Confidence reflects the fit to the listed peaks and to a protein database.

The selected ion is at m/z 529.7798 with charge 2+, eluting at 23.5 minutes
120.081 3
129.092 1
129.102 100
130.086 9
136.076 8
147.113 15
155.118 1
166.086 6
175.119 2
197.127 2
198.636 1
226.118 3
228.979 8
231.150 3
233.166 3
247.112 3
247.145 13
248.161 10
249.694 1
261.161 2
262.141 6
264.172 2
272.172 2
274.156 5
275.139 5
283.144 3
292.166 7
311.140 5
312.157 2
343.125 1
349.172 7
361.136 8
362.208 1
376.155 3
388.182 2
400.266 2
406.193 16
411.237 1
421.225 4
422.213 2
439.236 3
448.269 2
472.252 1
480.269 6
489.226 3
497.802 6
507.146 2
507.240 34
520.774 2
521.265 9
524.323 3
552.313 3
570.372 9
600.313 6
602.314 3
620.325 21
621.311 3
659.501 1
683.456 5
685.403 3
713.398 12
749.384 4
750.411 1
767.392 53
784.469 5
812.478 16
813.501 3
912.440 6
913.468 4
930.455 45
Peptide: KYFITGSDK [99%]
Theoretical neutral mass: 1057.5444 Da
Precursor mass error: +0.6 ppm
Bond coverage: 8 of 8
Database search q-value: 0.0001
Observed mass: 1057.545 Da
Peak assignments:
120.081	immonium F
129.102	y1-H2O
130.086	y1-NH3
136.076	immonium Y
147.113	y1
233.166	FI-CO internal
261.161	FI internal
262.141	y2
264.172	a2
274.156	b2-H2O
275.139	b2-NH3
283.144	YF-CO internal
292.166	b2
311.140	YF internal
349.172	y3
361.136	TGSD internal
362.208	FIT internal
388.182	y4-H2O
406.193	y4
411.237	a3
421.225	b3-H2O
439.236	b3
489.226	y5-H2O
507.240	y5
520.774	precursor-H2O(2+)
521.265	precursor-NH3(2+)
524.323	a4
552.313	b4
602.314	y6-H2O
620.325	y6
749.384	y7-H2O
767.392	y7
912.440	b8
930.455	y8

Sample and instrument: Experimental condition: organism: Metallosphaera javensis; material: whole cells; treatment: none (host monoculture). The digestion used trypsin. Mass spectrometer Orbitrap Exploris 480, fragmentation HCD.